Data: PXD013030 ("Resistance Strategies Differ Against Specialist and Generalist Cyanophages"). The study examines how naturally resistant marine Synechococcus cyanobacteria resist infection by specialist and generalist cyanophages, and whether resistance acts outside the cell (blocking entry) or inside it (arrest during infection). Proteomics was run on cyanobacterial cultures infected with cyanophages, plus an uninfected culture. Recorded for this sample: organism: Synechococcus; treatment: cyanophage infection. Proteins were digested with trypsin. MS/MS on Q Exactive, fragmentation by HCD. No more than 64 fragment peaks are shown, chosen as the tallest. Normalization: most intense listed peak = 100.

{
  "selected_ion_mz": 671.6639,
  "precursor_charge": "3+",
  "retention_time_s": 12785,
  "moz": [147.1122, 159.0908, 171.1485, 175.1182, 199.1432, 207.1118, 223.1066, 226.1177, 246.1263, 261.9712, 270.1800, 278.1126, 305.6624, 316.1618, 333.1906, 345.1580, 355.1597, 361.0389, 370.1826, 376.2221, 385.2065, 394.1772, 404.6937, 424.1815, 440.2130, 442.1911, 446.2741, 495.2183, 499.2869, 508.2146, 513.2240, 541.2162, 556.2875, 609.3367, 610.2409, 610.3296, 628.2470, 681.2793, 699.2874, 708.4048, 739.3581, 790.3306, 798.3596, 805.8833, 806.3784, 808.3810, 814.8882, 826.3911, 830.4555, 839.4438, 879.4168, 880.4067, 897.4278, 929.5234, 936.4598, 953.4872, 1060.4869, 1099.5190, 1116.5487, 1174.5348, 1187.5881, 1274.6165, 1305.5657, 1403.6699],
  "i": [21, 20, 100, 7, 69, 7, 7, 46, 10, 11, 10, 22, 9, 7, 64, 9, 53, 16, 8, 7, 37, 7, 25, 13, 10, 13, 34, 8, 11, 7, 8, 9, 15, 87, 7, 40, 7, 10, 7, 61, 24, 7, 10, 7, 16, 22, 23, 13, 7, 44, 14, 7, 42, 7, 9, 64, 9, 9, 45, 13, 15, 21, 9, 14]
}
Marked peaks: 147.1122 -> y1 +K | 333.1906 -> y2 +W | 446.2741 -> y3 +L | 609.3367 -> y4 +Y | 708.4048 -> y5 +V | 839.4438 -> y6 +M | 953.4872 -> y7 +N | 1116.5487 -> y8 +Y | 1187.5881 -> y9 +A | 1274.6165 -> y10 +S | 1403.6699 -> y11 +E | 814.8882 -> y13(2+) +PQ | 199.1432 -> b2 +VV | 270.1800 -> b3 +A | 385.2065 -> b4 +D | 739.3581 -> b7 +PQE | 826.3911 -> b8 +S | 897.4278 -> b9 +A | 1060.4869 -> b10 +Y | 1174.5348 -> b11 +N | 1305.5657 -> b12 +M | 316.1618 -> y2-17 | 936.4598 -> y7-17 | 1099.5190 -> y8-17 | 805.8833 -> y13-18(2+) | 806.3784 -> y13-17(2+) | 808.3810 -> b8-18 | 879.4168 -> b9-18 | 880.4067 -> b9-17 | 171.1485 -> a2 | 226.1177 -> internal-PQ | 278.1126 -> internal-YN | 345.1580 -> internal-NMV | 355.1597 -> internal-PQE | 376.2221 -> internal-VYL | 394.1772 -> internal-MVY | 442.1911 -> internal-PQES | 513.2240 -> internal-PQESA | 159.0908 -> immonium W
Proposed peptide: VVADPQESAYNMVYLWK
Conf.: 99%
Calculated monoisotopic mass: 2011.9713 Da
Error: -0.7 ppm
Share of listed intensity explained: 80%
Bond coverage: 14 of 16
Measured neutral mass: 2011.970 Da
Residues whose order the peaks leave open: P5-Q6